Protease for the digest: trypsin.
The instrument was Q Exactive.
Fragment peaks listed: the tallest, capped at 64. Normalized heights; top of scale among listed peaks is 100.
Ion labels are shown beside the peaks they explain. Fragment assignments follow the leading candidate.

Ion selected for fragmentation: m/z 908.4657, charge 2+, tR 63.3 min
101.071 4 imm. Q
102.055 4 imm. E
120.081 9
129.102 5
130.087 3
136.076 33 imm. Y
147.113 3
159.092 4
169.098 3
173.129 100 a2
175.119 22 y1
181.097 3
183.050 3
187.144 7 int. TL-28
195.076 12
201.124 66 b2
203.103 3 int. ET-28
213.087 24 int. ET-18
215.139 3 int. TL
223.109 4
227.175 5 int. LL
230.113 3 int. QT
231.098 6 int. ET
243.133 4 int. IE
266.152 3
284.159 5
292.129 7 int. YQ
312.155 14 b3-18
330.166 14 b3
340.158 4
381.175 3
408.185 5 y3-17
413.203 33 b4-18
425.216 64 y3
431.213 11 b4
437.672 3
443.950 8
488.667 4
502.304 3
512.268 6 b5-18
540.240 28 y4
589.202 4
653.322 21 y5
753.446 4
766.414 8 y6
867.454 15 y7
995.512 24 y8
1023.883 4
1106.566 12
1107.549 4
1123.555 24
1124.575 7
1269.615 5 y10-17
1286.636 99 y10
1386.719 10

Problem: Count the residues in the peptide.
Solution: Number of residues: 15.

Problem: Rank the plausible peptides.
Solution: SIETVYQQTLLDYSR
Posterior probability: 0.99

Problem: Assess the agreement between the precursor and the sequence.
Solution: Theory gives m/z 908.4598; the error is then +6.5 ppm.

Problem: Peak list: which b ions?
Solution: b2, b3 and b4.

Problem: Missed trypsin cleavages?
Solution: None were missed.

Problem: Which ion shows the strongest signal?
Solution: The signal at m/z 173.129 is annotated a2: the first 2 residues (SI), charge 1+, minus CO.